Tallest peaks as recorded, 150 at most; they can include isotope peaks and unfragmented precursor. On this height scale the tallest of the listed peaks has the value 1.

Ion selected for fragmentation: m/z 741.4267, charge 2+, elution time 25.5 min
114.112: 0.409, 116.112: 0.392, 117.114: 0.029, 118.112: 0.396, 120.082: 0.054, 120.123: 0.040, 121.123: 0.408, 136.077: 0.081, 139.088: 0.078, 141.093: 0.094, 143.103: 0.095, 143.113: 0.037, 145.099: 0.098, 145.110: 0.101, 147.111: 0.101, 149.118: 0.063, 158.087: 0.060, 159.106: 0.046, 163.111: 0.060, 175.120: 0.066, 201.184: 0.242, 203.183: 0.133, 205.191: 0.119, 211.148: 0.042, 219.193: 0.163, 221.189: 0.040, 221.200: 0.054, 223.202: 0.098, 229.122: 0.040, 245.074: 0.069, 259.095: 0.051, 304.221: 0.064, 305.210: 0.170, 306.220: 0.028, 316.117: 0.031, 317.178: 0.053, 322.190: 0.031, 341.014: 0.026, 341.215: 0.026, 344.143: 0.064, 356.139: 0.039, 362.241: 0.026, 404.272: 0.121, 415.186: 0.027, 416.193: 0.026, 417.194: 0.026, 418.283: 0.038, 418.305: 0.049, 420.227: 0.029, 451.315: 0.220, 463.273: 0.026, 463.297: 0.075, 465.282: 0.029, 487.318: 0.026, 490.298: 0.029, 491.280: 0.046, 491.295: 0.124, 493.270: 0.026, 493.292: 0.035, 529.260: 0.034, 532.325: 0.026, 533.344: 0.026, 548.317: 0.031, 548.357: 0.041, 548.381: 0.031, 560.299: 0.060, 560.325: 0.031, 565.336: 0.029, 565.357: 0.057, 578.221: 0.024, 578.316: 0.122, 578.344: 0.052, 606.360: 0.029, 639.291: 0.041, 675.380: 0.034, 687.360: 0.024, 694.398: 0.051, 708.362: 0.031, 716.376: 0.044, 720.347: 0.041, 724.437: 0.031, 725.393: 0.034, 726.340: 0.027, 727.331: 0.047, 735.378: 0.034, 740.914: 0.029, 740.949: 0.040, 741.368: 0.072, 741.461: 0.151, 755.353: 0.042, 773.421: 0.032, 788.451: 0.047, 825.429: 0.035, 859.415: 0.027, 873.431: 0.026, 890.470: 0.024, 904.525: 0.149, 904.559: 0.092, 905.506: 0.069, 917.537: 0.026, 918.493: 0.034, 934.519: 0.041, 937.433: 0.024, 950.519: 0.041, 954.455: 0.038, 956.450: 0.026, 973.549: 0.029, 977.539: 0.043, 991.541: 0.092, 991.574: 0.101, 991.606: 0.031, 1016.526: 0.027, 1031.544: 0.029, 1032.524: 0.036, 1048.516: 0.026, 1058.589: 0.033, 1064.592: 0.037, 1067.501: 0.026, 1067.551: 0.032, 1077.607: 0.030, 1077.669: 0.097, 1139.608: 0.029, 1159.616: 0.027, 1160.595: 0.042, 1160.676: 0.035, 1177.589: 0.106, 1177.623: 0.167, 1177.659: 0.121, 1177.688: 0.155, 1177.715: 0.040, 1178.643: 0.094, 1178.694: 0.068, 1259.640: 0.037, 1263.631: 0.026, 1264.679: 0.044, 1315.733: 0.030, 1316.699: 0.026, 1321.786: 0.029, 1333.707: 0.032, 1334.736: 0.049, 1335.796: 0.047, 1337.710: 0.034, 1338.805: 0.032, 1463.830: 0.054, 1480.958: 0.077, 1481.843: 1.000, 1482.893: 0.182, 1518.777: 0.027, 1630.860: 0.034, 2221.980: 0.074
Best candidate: [iTRAQ8plex]-WSPLENK[iTRAQ8plex]
Estimated confidence: 90%
Chemical formula: C54[13C]14H108N16[15N]2O18; Precursor mass error: -7.5 ppm; Matched intensity: 36%; Bonds covered: 6 of 6; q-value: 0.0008; Neutral mass: 1480.839 Da
Fragment assignments: 114.112 [tag reporter], 116.112 [tag reporter], 117.114 [tag reporter], 118.112 [tag reporter], 121.123 [tag reporter], 305.210 [intact tag], 451.315 [y1+], 463.297 [a1+], 491.295 [b1+], 560.299 [b2-H2O+], 565.357 [y2+], 578.316 [b2+], 675.380 [b3+], 694.398 [y3+], 788.451 [b4+], 904.525 [y5+], 973.549 [y6-H2O+], 991.574 [y6+], 1031.544 [b6+], 1481.843 [p+]

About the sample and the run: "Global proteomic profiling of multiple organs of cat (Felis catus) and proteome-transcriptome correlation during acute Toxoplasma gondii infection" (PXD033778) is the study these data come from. In terms of species, the sample is from Felis catus. Experimental condition: time: 7 days post-infection. Cleaved with trypsin. MS instrument: TripleTOF 5600.